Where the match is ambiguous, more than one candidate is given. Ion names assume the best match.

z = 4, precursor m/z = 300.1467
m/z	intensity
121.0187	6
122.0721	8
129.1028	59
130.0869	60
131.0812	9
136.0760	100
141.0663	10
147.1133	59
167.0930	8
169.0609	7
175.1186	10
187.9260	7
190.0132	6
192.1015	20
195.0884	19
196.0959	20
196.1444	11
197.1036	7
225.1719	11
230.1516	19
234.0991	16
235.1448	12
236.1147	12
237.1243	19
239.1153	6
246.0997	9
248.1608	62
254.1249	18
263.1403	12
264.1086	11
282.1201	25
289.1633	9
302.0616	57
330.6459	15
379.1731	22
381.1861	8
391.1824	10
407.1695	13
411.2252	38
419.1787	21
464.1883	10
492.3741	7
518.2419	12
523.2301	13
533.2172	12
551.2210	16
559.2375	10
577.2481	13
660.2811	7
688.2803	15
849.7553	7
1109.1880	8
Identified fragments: 147.1133 y1 +K | 248.1608 y2 +T | 411.2252 y3 +Y | 169.0609 b2 +[Glu->pyro-Glu]-EG | 407.1695 b4 +TH | 464.1883 b5 +G | 551.2210 b6 +S | 688.2803 b7 +H | 129.1028 y1-H2O | 130.0869 y1-NH3 | 230.1516 y2-H2O | 141.0663 a2 | 379.1731 a4 | 523.2301 a6 | 660.2811 a7 | 167.0930 internal HG-CO | 195.0884 internal HG | 235.1448 internal VY-CO | 239.1153 internal TH | 263.1403 internal VY | 264.1086 internal HGS-H2O | 282.1201 internal HGS | 381.1861 internal GSHV | 419.1787 internal HGSH | 136.0760 Imm-Y
Suggested sequence: [Glu->pyro-Glu]-EGTHGSHVYTK [favoured]

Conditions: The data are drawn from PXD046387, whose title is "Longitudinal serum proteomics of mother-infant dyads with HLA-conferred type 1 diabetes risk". Species of origin: Homo sapiens. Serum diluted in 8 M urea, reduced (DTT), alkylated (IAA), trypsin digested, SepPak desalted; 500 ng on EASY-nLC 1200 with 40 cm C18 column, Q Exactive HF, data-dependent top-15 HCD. Sample details: material: serum; clinical group: HLA-conferred type 1 diabetes risk; time: time of delivery. Proteins were proteolysed with trypsin. Fragmentation by HCD; spectra measured on Q Exactive HF.